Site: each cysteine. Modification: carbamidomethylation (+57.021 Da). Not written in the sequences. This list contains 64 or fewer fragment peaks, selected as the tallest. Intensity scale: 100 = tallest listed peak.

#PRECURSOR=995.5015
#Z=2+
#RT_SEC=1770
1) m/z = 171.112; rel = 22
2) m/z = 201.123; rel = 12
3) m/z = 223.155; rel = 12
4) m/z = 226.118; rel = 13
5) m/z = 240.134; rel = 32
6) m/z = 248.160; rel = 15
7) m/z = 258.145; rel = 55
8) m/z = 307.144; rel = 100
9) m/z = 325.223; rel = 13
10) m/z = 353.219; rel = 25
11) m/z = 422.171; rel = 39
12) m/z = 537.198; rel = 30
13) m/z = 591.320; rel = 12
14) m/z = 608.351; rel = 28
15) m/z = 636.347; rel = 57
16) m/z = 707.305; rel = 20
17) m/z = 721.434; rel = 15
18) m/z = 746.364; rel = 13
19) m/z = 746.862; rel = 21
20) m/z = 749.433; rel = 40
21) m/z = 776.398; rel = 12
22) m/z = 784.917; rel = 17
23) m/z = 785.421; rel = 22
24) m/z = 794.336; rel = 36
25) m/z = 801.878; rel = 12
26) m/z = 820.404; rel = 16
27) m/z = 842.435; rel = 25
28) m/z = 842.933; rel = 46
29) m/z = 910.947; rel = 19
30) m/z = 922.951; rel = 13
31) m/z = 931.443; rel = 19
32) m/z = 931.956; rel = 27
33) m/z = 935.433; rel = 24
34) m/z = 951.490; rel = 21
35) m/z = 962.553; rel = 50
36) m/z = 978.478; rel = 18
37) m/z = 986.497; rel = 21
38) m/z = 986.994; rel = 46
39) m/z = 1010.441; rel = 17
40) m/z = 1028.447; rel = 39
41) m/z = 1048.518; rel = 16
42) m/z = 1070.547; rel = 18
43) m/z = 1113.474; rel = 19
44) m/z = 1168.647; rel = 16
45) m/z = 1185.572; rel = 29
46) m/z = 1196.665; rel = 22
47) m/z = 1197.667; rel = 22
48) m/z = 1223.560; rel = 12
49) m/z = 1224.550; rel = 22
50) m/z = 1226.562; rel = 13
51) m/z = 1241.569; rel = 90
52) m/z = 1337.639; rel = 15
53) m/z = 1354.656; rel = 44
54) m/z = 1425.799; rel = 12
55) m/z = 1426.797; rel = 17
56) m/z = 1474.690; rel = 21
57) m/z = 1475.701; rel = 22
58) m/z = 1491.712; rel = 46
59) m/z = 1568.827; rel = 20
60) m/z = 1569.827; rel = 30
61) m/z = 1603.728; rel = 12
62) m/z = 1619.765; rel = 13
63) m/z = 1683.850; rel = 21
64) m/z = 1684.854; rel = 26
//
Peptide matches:
#1 GLSLQHIGRPHSGIDDCK: almost certain, 99%
PTMs: only the fixed ones
Monoisotopic mass: 1988.9850 Da
Matched intensity: 77%
Source protein: ERI1 exoribonuclease 3 (Eri3, Q8C460)
Taxon: Mus musculus
Observed mass: 1988.988 Da
Residues whose order the peaks leave open: G1-L2, G8-R9, P10-H11, G13-I14, C17-K18
Assignments:
307.144	y(2)
422.171	y(3)
537.198	y(4)
707.305	y(6)
794.336	y(7)
1028.447	y(9)
1241.569	y(11)
1354.656	y(12)
1491.712	y(13)
746.364	y(13)++
1619.765	y(14)
171.112	b(2)
258.145	b(3)
636.347	b(6)
749.433	b(7)
962.553	b(9)
1196.665	b(11)
1568.827	b(15)
784.917	b(15)++
1683.850	b(16)
842.435	b(16)++
1010.441	y(9)-H2O
1223.560	y(11)-H2O
1224.550	y(11)-NH3
1337.639	y(12)-NH3
1474.690	y(13)-NH3
801.878	y(14)-NH3++
240.134	b(3)-H2O
353.219	b(4)-H2O
776.398	b(15)-NH3++
608.351	a(6)
721.434	a(7)
986.497	prec-H2O++
986.994	prec-NH3++
201.123	int(LS)
746.862	y(13)++ isotope
785.421	b(15)++ isotope
842.933	b(16)++ isotope
1197.667	b(11) isotope
1475.701	y(13)-NH3 isotope
1569.827	b(15) isotope
1684.854	b(16) isotope

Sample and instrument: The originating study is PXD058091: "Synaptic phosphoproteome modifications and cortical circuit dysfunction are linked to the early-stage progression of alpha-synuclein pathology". Derived from Mus musculus. The sample: strain: C57; material: sensorimotor cortex homogenate; treatment: alpha-synuclein preformed fibrils; time: 3 months post-injection; extract: phosphopeptide enrichment (PolyMAC). Proteolysis: trypsin. Acquisition: HCD on Orbitrap Fusion Lumos.